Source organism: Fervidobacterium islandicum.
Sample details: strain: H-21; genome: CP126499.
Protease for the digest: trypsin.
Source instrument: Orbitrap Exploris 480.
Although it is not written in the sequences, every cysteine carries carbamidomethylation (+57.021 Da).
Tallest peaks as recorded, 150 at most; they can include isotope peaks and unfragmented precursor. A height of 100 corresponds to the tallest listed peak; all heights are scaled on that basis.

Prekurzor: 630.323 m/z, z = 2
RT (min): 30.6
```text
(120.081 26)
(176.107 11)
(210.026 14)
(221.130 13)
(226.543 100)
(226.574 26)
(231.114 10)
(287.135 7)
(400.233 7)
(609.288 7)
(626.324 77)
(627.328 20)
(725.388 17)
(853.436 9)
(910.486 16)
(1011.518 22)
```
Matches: {"FTTGQVPEQPR": "almost certain, 99%"}
Molecular formula: C55H86N16O18; Intensity explained: 60%; Cleavages seen: 6 of 10; Neutral mass: 1258.631 Da
Annotation:
| m/z | ion |
|---|---|
| 400.23 | y3 |
| 626.32 | y5 |
| 725.39 | y6 |
| 853.44 | y7 |
| 910.49 | y8 |
| 1011.52 | y9 |
| 609.29 | y5-NH3 |
| 231.11 | b2-H2O |
| 221.13 | a2 |
| 287.14 | int. TGQ |
| 120.08 | immonium F |
| 627.33 | y5 13C |